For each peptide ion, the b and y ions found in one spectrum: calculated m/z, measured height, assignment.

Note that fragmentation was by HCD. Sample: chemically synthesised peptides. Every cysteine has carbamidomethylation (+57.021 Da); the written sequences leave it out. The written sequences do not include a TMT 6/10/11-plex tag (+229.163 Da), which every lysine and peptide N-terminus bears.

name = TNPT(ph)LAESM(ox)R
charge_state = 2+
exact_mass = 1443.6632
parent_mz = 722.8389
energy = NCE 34
        mz         RA Annotation
   175.119         34         y1
   331.218         47         b1
   409.186         23         y3
   445.261        100         b2
   538.229          3         y4
   609.266          8         y5
   722.350         17         y6
   907.449          7         b6
  1036.491          4         b7
//

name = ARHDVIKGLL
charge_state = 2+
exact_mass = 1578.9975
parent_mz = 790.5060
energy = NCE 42
        mz         RA Annotation
   301.207         27         b1
   404.735          7      b5 2+
   457.308         53         b2
   594.367         18         b3
   639.906         24      b7 2+
   640.406         16      y9 2+
   659.465         31         y4
   668.417         32      b8 2+
   709.394        100         b4
   724.959         12      b9 2+
   808.463         14         b5
   871.618         22         y6
   921.547         15         b6
   986.645         11         y7
  1123.704         16         y8
//

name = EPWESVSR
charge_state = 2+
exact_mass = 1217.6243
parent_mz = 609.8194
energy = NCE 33
        mz         RA Annotation
   175.119         35         y1
   262.151          4         y2
   359.213        100         b1
   361.219          4         y3
   430.717          5      y7 2+
   448.251         31         y4
   456.266          4         b2
   577.294          5         y5
   642.345         12         b3
   763.373          3         y6
   771.387         19         b4
   858.419         13         b5
   860.426         59         y7
   957.488          6         b6
  1044.520          6         b7
//

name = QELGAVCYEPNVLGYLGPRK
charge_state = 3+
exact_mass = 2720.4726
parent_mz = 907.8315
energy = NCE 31
        mz         RA Annotation
   315.218          3      y3 2+
   343.729          6      y4 2+
   358.229         23         b1
   376.276         11         y1
   400.271          3      y5 2+
   481.803          3      y6 2+
   487.271         36         b2
   510.314          6      y7 2+
   566.856          7      y8 2+
   600.355         29         b3
   616.390          4      y9 2+
   629.430          4         y3
   657.377         17         b4
   673.411          1     y10 2+
   686.451         13         y4
   721.938        100     y11 2+
   728.414         41         b5
   786.459         12     y12 2+
   799.535          8         y5
   827.482         52         b6
   867.991         14     y13 2+
   948.006         34     y14 2+
   962.598          6         y6
   987.513         27         b7
   997.540         20     y15 2+
  1019.620         28         y7
  1033.059         12     y16 2+
  1061.569         35     y17 2+
  1118.111         19     y18 2+
  1132.704         21         y8
  1150.576         15         b8
  1173.609          6     b19 2+
  1182.633         23     y19 2+
  1231.772          6         y9
  1279.619         61         b9
  1345.815          4        y10
  1442.868         35        y11
  1490.715          3        b11
  1571.911          5        y12
  1589.783          2        b12
  1734.974          2        y13
  1895.005          3        y14
//

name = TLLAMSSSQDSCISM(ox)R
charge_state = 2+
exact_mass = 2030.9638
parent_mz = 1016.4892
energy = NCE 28
        mz         RA Annotation
   175.119         24         y1
   322.154          4         y2
   331.218         49         b1
   409.186         12         y3
   444.302         68         b2
   522.270          5         y4
   557.386        100         b3
   628.423         77         b4
   682.301          3         y5
   759.464         61         b5
   769.333         61         y6
   846.496         28         b6
   884.360          6         y7
   933.528         16         b7
  1012.419          6         y8
  1020.560         10         b8
  1099.451         10         y9
  1148.618          6         b9
  1186.483          6        y10
  1263.645         41        b10
  1273.515         16        y11
  1404.555          9        y12
  1475.592         12        y13
  1588.676          6        y14
  1623.792          3        b13
  1857.859          3        b15
//

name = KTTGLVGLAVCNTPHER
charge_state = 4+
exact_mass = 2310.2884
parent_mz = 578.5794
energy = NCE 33
        mz         RA Annotation
   175.119          6         y1
   221.114          2      y3 2+
   269.640          9      y4 2+
   304.162          3         y2
   320.164          2      y5 2+
   377.186          1      y6 2+
   423.776          1      b4 2+
   441.220          3         y3
   457.201          7      y7 2+
   480.318         12      b5 2+
   506.735          5      y8 2+
   529.852         10      b6 2+
   538.273         33         y4
   542.254          1      y9 2+
   558.363         70      b7 2+
   614.905         58      b8 2+
   639.321          8         y5
   650.424        100      b9 2+
   699.958         23     b10 2+
   753.364         17         y6
   779.973          4     b11 2+
   836.995          2     b12 2+
   913.394         20         y7
  1012.463          4         y8
//